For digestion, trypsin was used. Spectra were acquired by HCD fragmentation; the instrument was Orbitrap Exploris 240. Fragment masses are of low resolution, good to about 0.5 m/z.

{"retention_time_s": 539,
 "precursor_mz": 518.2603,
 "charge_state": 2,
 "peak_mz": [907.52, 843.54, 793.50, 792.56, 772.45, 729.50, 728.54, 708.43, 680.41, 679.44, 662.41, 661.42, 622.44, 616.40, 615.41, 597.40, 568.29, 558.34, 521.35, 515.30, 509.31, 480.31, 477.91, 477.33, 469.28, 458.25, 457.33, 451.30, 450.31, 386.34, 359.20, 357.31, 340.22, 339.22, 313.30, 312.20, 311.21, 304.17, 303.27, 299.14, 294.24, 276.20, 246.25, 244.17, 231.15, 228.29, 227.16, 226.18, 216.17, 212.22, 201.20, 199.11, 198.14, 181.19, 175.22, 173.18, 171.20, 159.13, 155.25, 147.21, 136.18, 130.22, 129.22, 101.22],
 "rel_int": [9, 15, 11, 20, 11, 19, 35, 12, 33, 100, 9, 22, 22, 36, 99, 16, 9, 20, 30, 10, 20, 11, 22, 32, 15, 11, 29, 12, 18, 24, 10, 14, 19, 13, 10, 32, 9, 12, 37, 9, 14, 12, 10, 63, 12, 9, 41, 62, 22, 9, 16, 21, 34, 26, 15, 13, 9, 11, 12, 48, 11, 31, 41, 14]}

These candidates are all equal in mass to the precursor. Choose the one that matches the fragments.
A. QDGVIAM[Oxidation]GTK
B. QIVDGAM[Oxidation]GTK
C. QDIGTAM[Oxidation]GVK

Choice C (QDIGTAM[Oxidation]GVK). The number of matched b and y ions is 4 for A, 2 for B and 14 for C.

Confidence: high
Labelled peaks: 101.22: a1; 129.22: y1-H2O; 147.21: y1; 216.17: a2; 226.18: b2-H2O; 244.17: b2; 246.25: y2; 303.27: y3; 339.22: b3-H2O; 340.22: b3-NH3; 357.31: b3; 386.34: a4; 450.31: y4; 509.31: p-H2O 2+; 515.30: b5; 521.35: y5; 558.34: a6; 568.29: b6-H2O; 622.44: y6; 661.42: y7-H2O; 679.44: y7; 680.41: y7 isotope; 772.45: b8-H2O; 792.56: y8; 793.50: y8 isotope; 907.52: y9